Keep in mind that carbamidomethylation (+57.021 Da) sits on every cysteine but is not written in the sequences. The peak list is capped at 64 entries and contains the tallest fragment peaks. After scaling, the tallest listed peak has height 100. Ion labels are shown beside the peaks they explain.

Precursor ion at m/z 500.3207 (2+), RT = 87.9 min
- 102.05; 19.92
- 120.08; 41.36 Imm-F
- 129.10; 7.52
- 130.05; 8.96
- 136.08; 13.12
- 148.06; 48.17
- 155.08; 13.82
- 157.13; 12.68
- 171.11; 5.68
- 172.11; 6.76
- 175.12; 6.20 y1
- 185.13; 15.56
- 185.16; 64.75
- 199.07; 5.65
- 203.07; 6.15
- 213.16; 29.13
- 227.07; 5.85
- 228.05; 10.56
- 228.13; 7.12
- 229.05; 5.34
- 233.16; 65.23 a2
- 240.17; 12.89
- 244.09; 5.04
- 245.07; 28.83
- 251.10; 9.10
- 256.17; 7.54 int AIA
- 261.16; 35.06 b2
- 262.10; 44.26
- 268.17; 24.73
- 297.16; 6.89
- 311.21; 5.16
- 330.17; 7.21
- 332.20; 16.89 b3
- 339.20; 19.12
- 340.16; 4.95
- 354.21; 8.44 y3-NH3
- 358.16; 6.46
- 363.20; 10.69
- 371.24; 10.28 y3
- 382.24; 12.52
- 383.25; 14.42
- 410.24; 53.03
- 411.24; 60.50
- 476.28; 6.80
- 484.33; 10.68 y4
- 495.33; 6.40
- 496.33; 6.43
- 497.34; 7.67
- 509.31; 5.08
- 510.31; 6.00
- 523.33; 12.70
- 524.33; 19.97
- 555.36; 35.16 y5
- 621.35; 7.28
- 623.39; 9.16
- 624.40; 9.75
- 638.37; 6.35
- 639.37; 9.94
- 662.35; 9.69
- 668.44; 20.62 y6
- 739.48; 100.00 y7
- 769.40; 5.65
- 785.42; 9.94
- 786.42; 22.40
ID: FIAIALPVR (99%)
Formula: C49H82N12O10 | Error: -0.8 ppm | Share of listed intensity explained: 32% | Bonds covered: 6 of 8 | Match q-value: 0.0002 | Order not fixed by the main ion series: F1-I2, P7-V8

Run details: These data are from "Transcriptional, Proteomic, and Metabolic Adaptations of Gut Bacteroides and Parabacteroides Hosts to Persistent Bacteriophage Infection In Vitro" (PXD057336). The protease used was trypsin. Fragment spectra were generated by HCD and measured on Orbitrap Exploris 480.